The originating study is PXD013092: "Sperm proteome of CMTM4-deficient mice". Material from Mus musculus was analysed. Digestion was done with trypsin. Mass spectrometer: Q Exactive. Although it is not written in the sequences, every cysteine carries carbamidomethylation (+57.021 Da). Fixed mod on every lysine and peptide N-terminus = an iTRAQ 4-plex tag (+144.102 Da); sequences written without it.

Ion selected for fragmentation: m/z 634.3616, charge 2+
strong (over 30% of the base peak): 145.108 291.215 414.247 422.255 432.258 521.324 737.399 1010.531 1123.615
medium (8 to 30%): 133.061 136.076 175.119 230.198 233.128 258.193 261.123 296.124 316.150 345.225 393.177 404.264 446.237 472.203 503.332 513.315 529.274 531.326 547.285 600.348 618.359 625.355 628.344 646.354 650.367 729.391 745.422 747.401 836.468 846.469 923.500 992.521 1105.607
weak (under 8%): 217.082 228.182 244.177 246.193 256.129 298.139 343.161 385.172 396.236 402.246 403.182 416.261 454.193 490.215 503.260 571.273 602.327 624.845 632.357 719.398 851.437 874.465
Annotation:
145.11 → tag ion
217.08 → int SE
230.20 → a1
258.19 → b1
291.22 → y1
298.14 → int VSE-H2O
316.15 → int VSE
345.23 → b2
403.18 → int SVSE
404.26 → a3
414.25 → b3-H2O
422.26 → y2
432.26 → b3
503.33 → a4
513.32 → b4-H2O
521.32 → y3
531.33 → b4
600.35 → b5-H2O
618.36 → b5
625.36 → prec-H2O^2+
632.36 → y4-H2O
650.37 → y4
729.39 → b6-H2O
737.40 → y5
747.40 → b6
836.47 → y6
846.47 → b7
923.50 → y7
992.52 → y8-H2O
1010.53 → y8
Sequence: ISSVSEVMK
Assignment confidence: 0.99
Chemical formula: C49[13C]6H98N12[15N]2O17S
Theoretical neutral mass: 1266.7097 Da
Error: -0.8 ppm
Explained intensity: 70%
Bonds covered: 8 of 8
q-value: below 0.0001
Observed mass: 1266.709 Da
Order not shown by the fragments: none